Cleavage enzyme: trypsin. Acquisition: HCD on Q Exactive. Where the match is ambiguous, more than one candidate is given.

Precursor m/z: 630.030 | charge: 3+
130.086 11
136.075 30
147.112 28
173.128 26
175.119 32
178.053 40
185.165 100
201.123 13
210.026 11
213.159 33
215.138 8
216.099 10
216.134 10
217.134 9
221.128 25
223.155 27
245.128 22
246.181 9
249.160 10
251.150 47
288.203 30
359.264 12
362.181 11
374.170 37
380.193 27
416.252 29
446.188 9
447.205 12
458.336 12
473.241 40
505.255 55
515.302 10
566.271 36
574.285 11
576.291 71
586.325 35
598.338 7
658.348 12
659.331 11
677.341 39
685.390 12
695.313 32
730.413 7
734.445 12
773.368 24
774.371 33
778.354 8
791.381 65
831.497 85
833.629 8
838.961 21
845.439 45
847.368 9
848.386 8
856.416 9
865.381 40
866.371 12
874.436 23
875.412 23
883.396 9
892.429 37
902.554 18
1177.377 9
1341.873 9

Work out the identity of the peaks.
- y1 +K, 147.11
- y2 +V, 246.18
- y3 +L, 359.26
- y4 +V, 458.34
- y6 +FE, 734.45
- y7 +P, 831.50
- y7 2+, 416.25
- b2 +LV, 213.16
- b6, 658.35
- y1-NH3, 130.09
- a2, 185.17
- int PFE, 374.17
- int SKDD, 446.19
- int PFEV, 473.24
- int PFEVL, 586.33
- int PFEVLV, 685.39

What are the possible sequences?
1) LVSKDDKSLAPFEVLVK - secure

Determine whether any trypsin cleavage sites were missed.
missed=2; after K4 and K7.